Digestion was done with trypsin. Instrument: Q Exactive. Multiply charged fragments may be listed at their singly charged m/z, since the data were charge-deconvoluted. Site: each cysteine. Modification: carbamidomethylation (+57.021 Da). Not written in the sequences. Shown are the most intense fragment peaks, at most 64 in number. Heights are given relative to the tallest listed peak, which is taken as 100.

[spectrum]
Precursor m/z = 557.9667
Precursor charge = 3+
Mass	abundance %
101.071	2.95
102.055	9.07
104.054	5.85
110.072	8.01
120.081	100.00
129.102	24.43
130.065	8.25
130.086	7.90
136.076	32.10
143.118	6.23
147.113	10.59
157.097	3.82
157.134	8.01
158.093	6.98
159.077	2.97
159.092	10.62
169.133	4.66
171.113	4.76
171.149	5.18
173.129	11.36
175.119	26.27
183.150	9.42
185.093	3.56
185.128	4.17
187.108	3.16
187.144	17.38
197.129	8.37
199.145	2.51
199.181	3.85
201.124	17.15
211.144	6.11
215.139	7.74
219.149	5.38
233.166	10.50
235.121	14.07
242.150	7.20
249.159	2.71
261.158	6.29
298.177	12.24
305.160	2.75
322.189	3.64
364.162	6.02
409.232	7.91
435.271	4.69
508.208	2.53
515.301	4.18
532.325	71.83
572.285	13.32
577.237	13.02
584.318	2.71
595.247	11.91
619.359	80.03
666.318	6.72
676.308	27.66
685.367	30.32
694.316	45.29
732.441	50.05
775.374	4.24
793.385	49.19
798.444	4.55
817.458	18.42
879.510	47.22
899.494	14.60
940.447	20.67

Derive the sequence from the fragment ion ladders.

Neutral precursor mass: 1670.878 Da, from m/z 557.9667 at charge 3+.

From the C-terminus, the y series, with water plus one proton (19.018) as its origin:
y1 175.119: +156.101 = R
y2 322.189: +147.070 = F
y3 435.271: +113.082 = L/I
y4 532.325: +97.054 = P
y5 619.359: +87.034 = S
y6 732.441: +113.082 = L/I
y7 879.510: +147.069 = F
Remaining mass between the last y ion and MH+: 792.38 = a gap of unknown composition

b ions, from the N-terminus, starting at a proton (1.007):
b2 235.121: +234.114 = a gap that may be A + Y, or F + S, or H + P (this step gives no order)
b3 364.162: +129.041 = E
b ion 595.247: +231.085 = a gap that may be A + C(+57.02) (this step gives no order)
b ion 694.316: +99.069 = V
b ion 793.385: +99.069 = V
b ion 940.447: +147.062 = F

That gives [234.114]E[231.085]VVFLSPLFR; these steps do not settle the rest. L = Leu or Ile.

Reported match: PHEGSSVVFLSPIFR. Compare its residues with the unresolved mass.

The gap of 234.114 is PH, calculated 234.112.
The gap of 231.085 is GSS, calculated 231.086.
Peptide mass: 1670.878 Da (calculated).

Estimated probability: 99%
Annotated peaks: imm. F at 120.081 | y5 at 619.359 | y4 at 532.325 | y6 at 732.441 | b8 at 793.385 | y7 at 879.510 | b7 at 694.316 | b7-H2O at 676.308 | y1 at 175.119 | b9 at 940.447 | LS internal at 201.124 | b2 at 235.121 | b6-H2O at 577.237 | LSP internal at 298.177 | b6 at 595.247 | LS-CO internal at 173.129 | FL-CO internal at 233.166 | PI-CO internal at 183.150 | imm. E at 102.055 | imm. H at 110.072 | y1-NH3 at 158.093 | a7 at 666.318 | FL internal at 261.158 | PI internal at 211.144 | b3 at 364.162 | VV-CO internal at 171.149 | y3 at 435.271 | b8-H2O at 775.374 | y4-NH3 at 515.301 | SP-CO internal at 157.097 | y2 at 322.189 | SP internal at 185.093 | SV internal at 187.108 | y2-NH3 at 305.160 | VV internal at 199.145